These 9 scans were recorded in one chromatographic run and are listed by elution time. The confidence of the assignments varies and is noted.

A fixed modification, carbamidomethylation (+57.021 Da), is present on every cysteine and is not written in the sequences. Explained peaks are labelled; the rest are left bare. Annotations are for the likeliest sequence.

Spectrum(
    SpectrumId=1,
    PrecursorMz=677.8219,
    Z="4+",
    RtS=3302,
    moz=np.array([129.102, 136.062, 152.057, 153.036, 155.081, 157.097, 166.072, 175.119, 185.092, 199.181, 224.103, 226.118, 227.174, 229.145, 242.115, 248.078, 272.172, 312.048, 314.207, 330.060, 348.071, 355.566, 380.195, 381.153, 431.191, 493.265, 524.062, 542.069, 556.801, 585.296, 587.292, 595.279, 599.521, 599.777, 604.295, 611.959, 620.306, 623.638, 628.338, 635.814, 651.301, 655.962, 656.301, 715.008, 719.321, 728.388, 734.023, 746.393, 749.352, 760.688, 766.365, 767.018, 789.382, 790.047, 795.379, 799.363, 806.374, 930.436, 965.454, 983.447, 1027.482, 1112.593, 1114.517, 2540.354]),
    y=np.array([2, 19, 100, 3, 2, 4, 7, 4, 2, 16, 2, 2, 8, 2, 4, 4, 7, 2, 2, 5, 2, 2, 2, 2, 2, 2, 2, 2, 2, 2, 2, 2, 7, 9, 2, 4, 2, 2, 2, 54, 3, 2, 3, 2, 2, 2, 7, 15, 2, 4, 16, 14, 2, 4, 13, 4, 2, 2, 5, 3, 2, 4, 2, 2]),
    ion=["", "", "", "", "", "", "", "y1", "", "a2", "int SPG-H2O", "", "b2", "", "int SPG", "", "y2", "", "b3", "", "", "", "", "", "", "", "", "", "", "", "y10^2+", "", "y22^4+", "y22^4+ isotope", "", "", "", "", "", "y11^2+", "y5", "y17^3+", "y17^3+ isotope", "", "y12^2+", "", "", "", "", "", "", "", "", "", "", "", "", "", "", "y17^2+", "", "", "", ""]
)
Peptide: IISPGSSTPSSTRS(+79.97)PPPGRDESYPR - 80%
Measured neutral mass: 2707.258 Da

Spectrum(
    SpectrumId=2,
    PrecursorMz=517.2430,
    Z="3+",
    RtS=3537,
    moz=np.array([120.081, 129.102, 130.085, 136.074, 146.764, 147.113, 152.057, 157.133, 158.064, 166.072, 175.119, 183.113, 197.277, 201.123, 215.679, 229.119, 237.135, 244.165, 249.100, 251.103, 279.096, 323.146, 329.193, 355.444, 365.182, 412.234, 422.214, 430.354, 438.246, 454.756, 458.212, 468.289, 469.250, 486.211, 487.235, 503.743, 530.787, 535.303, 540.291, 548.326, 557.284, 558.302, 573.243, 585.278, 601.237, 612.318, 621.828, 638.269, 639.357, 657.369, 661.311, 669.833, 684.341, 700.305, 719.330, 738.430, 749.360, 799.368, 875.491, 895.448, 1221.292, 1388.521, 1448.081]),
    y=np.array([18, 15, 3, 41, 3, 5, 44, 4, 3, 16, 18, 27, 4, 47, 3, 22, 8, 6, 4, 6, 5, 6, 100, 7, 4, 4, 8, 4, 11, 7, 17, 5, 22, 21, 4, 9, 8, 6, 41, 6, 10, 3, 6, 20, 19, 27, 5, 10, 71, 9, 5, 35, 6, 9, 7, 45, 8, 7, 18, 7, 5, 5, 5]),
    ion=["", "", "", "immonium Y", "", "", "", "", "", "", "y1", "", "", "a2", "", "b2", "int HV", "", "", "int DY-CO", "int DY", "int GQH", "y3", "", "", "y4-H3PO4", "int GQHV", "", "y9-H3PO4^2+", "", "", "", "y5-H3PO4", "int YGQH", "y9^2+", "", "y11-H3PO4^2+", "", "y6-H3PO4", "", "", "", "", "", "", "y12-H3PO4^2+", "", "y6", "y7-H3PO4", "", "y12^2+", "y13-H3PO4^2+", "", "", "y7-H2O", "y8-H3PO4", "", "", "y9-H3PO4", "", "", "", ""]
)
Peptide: LDYGQHVVAGT(+79.97)PGR - 95%
Mods: phosphorylation on T11; Intensity explained: 63%; Measured neutral mass: 1548.707 Da

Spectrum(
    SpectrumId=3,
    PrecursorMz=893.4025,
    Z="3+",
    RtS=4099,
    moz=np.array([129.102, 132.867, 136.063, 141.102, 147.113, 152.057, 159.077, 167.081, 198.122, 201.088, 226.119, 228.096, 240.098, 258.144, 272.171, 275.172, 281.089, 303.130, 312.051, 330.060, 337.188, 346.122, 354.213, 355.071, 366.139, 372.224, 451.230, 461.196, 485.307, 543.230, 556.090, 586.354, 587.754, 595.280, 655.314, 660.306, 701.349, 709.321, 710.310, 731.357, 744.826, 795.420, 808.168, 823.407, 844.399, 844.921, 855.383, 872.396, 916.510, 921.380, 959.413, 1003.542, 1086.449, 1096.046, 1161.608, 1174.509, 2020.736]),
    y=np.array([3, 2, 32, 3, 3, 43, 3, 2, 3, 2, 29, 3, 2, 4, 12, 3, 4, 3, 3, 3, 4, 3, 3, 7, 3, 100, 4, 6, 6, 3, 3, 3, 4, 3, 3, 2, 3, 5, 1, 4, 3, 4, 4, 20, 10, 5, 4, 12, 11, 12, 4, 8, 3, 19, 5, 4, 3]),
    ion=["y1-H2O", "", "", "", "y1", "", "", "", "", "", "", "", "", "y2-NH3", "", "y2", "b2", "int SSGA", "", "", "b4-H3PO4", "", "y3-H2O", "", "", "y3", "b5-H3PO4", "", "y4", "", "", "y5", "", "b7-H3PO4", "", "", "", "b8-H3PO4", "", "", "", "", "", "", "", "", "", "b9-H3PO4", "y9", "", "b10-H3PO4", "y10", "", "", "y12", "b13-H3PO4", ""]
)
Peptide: LS(+79.97)PGNSGNYSSGASSASASGSSVTIPQK - 98%
Mods: phosphorylation on S2; Intensity explained: 41%; Measured neutral mass: 2677.186 Da

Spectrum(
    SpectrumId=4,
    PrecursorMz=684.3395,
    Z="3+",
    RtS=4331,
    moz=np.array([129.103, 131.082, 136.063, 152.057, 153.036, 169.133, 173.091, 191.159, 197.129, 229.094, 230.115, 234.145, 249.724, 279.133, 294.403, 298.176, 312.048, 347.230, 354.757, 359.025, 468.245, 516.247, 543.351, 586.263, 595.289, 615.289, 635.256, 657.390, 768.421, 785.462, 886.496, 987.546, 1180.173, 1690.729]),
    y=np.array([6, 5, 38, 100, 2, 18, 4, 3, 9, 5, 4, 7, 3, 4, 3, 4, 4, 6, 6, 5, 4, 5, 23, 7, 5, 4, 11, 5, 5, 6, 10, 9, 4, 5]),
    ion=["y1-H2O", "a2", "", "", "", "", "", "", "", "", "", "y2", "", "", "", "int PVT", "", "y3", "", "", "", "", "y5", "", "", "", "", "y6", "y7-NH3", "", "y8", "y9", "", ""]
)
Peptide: ASPVTTS(+79.97)PTAATTQNPVLSK - 45% / AS(+79.97)PVTTSPTAATTQNPVLSK - 25% / ASPVTT(+79.97)SPTAATTQNPVLSK - 10% / ASPVTTSPT(+79.97)AATTQNPVLSK - 5%
Measured neutral mass: 2049.997 Da

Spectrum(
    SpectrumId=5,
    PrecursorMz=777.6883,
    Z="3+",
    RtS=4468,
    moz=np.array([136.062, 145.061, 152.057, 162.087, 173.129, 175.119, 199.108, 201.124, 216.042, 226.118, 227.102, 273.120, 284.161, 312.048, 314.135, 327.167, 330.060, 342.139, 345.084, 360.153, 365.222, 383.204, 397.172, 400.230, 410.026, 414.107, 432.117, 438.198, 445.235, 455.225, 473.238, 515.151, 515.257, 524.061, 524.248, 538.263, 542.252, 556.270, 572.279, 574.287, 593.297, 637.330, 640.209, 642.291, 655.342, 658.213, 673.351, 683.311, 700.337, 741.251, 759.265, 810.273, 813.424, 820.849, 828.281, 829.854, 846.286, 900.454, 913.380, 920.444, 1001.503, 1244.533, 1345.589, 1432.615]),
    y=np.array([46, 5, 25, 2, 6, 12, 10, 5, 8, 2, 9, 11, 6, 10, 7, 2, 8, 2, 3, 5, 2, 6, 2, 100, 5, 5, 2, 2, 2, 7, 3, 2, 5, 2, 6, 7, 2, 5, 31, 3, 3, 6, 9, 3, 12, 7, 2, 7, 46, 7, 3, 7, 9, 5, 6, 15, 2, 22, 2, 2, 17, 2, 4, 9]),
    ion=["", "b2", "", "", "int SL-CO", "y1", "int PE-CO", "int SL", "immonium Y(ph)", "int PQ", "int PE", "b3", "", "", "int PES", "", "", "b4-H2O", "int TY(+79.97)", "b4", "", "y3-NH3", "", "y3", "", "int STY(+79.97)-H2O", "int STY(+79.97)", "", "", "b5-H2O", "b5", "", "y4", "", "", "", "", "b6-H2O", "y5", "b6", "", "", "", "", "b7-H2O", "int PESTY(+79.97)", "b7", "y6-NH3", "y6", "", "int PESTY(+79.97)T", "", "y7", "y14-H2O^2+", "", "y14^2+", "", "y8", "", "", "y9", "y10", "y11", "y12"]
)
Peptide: SGQSLTVPESTY(+79.97)TSIQGDPQR - 98%
Mods: phosphorylation on Y12; Intensity explained: 70%; Measured neutral mass: 2330.043 Da

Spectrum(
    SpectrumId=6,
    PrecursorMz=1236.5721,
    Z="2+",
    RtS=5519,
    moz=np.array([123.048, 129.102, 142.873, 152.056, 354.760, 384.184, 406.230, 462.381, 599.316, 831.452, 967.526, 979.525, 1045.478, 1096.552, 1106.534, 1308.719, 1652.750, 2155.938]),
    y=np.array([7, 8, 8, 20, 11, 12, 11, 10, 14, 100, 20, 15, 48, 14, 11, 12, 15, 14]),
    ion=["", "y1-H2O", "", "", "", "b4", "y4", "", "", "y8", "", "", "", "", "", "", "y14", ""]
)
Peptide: TPQGPPEIYS(+79.97)DTQFPSLQSTAK - 25% / TPQGPPEIYSDT(+79.97)QFPSLQSTAK - 20% / TPQGPPEIY(+79.97)SDTQFPSLQSTAK - 10%
Measured neutral mass: 2471.130 Da

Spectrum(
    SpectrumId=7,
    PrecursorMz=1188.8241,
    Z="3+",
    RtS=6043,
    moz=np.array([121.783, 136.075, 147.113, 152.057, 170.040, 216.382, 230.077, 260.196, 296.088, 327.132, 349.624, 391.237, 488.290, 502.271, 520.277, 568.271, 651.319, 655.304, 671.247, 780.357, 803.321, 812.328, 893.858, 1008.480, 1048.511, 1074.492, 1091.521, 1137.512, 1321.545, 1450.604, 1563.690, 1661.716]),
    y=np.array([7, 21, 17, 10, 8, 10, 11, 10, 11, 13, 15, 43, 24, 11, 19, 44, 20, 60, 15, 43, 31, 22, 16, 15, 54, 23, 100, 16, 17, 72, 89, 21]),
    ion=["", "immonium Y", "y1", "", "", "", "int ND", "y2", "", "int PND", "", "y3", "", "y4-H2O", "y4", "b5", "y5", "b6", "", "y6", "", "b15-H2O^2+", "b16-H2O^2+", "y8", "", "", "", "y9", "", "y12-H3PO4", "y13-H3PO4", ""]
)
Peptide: STEHLSPNDNENDTSYVIES(+79.97)DEDLEMEMLK - 90%
Mods: phosphorylation on S20; Intensity explained: 61%; Measured neutral mass: 3563.450 Da

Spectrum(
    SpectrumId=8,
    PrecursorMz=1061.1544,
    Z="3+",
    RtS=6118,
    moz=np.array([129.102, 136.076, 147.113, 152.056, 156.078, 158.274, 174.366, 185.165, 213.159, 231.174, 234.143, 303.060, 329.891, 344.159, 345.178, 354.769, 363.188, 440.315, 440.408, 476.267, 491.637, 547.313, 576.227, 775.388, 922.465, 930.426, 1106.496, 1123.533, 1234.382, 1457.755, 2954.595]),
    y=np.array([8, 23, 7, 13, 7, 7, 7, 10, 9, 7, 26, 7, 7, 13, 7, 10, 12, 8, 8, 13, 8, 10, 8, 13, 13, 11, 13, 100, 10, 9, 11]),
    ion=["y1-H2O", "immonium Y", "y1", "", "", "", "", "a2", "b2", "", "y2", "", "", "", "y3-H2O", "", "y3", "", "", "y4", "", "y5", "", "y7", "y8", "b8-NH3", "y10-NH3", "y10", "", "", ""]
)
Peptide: VITNQYNNPAGLYS(+79.97)SENISNFNNALESK - 40% / VITNQYNNPAGLYSS(+79.97)ENISNFNNALESK - 40% / VITNQYNNPAGLY(+79.97)SSENISNFNNALESK - 5%
Measured neutral mass: 3180.441 Da

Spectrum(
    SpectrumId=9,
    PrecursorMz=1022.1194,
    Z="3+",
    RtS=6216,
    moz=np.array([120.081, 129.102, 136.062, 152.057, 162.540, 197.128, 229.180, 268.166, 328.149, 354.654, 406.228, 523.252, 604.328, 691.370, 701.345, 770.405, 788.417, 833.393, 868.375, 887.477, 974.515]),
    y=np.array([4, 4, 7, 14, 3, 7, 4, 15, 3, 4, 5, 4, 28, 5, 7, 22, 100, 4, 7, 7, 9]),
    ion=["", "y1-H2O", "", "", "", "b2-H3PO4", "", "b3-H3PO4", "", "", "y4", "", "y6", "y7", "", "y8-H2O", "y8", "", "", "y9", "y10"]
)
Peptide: LT(+79.97)ALNDSSLDLSMDSDNSMSVPSPTSATK - 40% / LTALNDSSLDLSMDSDNS(+79.97)MSVPSPTSATK - 10% / LTALNDS(+79.97)SLDLSMDSDNSMSVPSPTSATK - 10% / LTALNDSSLDLSMDS(+79.97)DNSMSVPSPTSATK - 10%
Measured neutral mass: 3063.336 Da

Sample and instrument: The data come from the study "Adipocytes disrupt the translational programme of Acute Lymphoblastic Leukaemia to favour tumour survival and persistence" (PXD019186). The sample was prepared from Homo sapiens. The sample: strain: Nalm-6; material: leukaemia cells isolated from co-culture; health: acute lymphoblastic leukaemia; medium: RPMI 1640 with 10% FBS; extract: phosphopeptides (TiO2 enrichment). The proteins underwent trypsin digestion. The instrument was Q Exactive.